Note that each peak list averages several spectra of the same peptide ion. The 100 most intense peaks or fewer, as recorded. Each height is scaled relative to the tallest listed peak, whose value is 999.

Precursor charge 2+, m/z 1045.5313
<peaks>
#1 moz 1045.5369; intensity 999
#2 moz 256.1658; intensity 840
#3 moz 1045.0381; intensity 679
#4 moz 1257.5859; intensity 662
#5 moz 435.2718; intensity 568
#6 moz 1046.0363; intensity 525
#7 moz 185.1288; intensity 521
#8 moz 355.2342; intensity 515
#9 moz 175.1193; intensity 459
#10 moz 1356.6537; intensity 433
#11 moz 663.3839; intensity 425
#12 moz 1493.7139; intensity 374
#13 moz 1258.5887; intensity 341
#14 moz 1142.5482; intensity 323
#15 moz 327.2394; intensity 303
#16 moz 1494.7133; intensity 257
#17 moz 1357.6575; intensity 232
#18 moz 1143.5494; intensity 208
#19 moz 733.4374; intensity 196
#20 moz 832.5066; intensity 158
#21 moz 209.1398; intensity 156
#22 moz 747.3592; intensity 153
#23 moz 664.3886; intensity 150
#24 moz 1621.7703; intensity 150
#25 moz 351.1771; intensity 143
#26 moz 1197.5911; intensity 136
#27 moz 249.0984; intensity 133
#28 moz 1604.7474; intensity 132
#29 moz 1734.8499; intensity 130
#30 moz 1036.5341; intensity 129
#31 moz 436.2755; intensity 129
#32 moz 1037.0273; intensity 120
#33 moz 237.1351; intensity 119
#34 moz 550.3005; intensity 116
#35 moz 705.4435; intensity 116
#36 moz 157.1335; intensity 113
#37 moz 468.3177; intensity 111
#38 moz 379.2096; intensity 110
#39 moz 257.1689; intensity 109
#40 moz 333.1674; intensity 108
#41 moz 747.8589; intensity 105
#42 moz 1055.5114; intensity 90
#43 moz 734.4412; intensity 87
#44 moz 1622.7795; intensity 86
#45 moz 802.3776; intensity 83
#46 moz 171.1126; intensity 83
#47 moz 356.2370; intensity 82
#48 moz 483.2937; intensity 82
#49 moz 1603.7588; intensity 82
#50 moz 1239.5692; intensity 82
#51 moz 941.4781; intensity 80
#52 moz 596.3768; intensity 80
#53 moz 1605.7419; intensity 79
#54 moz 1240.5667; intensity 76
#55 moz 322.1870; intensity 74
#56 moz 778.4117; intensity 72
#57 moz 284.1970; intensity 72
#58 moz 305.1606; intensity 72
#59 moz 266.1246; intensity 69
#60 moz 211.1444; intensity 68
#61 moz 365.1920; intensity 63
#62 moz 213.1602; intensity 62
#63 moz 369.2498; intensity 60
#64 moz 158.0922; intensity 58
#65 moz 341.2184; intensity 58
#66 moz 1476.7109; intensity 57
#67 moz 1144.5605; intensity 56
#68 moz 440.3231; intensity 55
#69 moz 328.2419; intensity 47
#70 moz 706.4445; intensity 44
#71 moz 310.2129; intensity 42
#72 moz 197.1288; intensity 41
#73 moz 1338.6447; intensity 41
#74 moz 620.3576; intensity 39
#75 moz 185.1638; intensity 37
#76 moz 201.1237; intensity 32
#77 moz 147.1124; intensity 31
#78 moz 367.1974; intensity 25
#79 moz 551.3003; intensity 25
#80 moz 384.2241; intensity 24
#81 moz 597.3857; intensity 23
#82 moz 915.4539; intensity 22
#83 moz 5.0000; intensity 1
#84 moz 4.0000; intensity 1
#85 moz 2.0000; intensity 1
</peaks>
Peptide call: IAAVLQ[+0.9840]HVN[+0.9840]SNYDIDLFR (prob. 0.99)
Chemical formula: C94H144N24O30
Monoisotopic mass: 2089.0480 Da
Explained intensity: 77%
Bonds covered: 16 of 17
Protein's organism: Escherichia coli
Annotated peaks:
precursor^2: 1045.5369
b3: 256.1658
y10: 1257.5859
y3: 435.2718
precursor^2 iso1: 1046.0363
b2: 185.1288
b4: 355.2342
y1: 175.1193
y11: 1356.6537
y5: 663.3839
y12: 1493.7139
y10 iso1: 1258.5887
y9: 1142.5482
a4: 327.2394
y12 iso1: 1494.7133
y11 iso1: 1357.6575
y9 iso1: 1143.5494
int. HV-CO: 209.1398
y12^2: 747.3592
y5 iso1: 664.3886
y13-H2O: 1604.7474
precursor-H2O^2: 1036.5341
y3 iso1: 436.2755
precursor-H2O^2 iso1: 1037.0273
int. HV: 237.1351
y4: 550.3005
a2: 157.1335
b5: 468.3177
b3 iso1: 257.1689
y12^2 iso1: 747.8589
y8: 1055.5114
int. AV: 171.1126
b4 iso1: 356.2370
y10-H2O: 1239.5692
y7: 941.4781
y13-H2O iso1: 1605.7419
y10-H2O iso1: 1240.5667
y2: 322.1870
y6: 778.4117
int. AVL: 284.1970
y2-NH3: 305.1606
int. VL: 213.1602
y1-NH3: 158.0922
y9 iso2: 1144.5605
a5: 440.3231
a4 iso1: 328.2419
y11-H2O: 1338.6447
int. VL-CO: 185.1638
y4 iso1: 551.3003

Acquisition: Organism(s): Escherichia coli. Fragmentation mode: HCD.